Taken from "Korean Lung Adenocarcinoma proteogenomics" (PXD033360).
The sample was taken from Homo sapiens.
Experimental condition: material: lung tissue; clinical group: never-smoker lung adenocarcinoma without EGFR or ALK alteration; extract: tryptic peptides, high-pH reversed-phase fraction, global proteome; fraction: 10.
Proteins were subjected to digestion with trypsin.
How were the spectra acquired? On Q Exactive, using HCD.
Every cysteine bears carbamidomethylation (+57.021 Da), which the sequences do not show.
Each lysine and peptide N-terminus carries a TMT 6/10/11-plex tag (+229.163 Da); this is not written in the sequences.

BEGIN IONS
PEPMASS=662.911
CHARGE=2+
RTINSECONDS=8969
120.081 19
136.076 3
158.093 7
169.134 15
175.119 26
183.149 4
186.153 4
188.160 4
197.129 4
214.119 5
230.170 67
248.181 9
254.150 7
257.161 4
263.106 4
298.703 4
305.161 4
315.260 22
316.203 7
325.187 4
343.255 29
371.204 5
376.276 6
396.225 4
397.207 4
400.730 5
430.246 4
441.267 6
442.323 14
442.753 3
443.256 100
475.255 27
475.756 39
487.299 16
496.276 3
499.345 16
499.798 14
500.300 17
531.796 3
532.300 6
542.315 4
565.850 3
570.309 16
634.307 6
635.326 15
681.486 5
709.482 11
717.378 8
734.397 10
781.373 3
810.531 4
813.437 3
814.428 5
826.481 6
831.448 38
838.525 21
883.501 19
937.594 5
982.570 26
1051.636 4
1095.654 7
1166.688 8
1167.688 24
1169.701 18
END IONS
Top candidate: IVGPLEVNVR (confidence 0.99)
Modified residues: only the fixed ones; Formula: C57[13C]4H106N15[15N]O16; Theoretical neutral mass: 1323.8077 Da; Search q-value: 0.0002; From protein: Cartilage intermediate layer protein 1 (CILP, O75339); Location: 960-969; Taxon: Homo sapiens; Order not fixed by the main ion series: P4-L5
Peak assignments:
230.170  whole tag
343.255  b1+
982.570  y9+
175.119  y1+
315.260  a1+
838.525  b6+
883.501  y8+
487.299  y4+
499.345  b3+
442.323  b2+
709.482  b5+
158.093  y1-NH3+
254.150  int. VGP
826.481  y7+
681.486  a5+
371.204  y3-NH3+
937.594  b7+
1051.636  b8+
810.531  a6+
257.161  y2-NH3+
397.207  int. GPLE